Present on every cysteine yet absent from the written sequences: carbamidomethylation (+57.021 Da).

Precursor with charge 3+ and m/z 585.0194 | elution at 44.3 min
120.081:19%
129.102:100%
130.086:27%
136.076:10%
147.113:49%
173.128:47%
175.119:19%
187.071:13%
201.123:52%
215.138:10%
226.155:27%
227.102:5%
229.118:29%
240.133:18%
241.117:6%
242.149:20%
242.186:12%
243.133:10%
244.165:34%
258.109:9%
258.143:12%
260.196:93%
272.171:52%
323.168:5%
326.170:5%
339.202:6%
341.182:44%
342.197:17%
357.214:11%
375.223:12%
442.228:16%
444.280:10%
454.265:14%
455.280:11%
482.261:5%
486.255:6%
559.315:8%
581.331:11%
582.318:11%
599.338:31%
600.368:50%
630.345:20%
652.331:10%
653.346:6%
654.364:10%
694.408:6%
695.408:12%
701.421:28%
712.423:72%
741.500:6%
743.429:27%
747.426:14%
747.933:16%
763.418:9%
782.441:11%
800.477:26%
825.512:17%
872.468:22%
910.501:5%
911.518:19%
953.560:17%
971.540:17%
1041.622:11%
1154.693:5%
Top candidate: KEVELIIQVTPKDIK
Probability correct: 0.99
Modifications: none
Theoretical neutral mass: 1752.0397 Da
Error: -1.9 ppm
Source protein: Vascular cell adhesion protein 1 (VCAM1, P19320)
Location: 590-604
Neutral mass: 1752.036 Da
Fragment assignments:
120.081:19% = ?
129.102:100% = y1-18
130.086:27% = y1-17
136.076:10% = ?
147.113:49% = y1
173.128:47% = int(VT-28)
175.119:19% = ?
187.071:13% = ?
201.123:52% = int(VT)
215.138:10% = int(EL-28)
226.155:27% = int(PK)
227.102:5% = ?
229.118:29% = int(EV)
240.133:18% = b2-18
241.117:6% = b2-17
242.149:20% = int(IQ)
242.186:12% = y2-18
243.133:10% = int(EL)
244.165:34% = ?
258.109:9% = ?
258.143:12% = b2
260.196:93% = y2
272.171:52% = ?
323.168:5% = ?
326.170:5% = ?
339.202:6% = b3-18
341.182:44% = int(PKD)
342.197:17% = ?
357.214:11% = b3
375.223:12% = y3
442.228:16% = int(TPKD)
444.280:10% = ?
454.265:14% = int(PKDI)
455.280:11% = ?
482.261:5% = ?
486.255:6% = b4
559.315:8% = ?
581.331:11% = b5-18
582.318:11% = b5-17
599.338:31% = b5
600.368:50% = y5
630.345:20% = ?
652.331:10% = ?
653.346:6% = ?
654.364:10% = ?
694.408:6% = b6-18
695.408:12% = b6-17
701.421:28% = y6
712.423:72% = b6
741.500:6% = ?
743.429:27% = ?
747.426:14% = b13(2+)
747.933:16% = b13(2+) isotope
763.418:9% = ?
782.441:11% = ?
800.477:26% = y7
825.512:17% = b7
872.468:22% = ?
910.501:5% = ?
911.518:19% = y8-17
953.560:17% = b8
971.540:17% = ?
1041.622:11% = y9
1154.693:5% = y10

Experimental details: organism=Homo sapiens. Cleaved with trypsin. For these spectra the fragmentation method was HCD.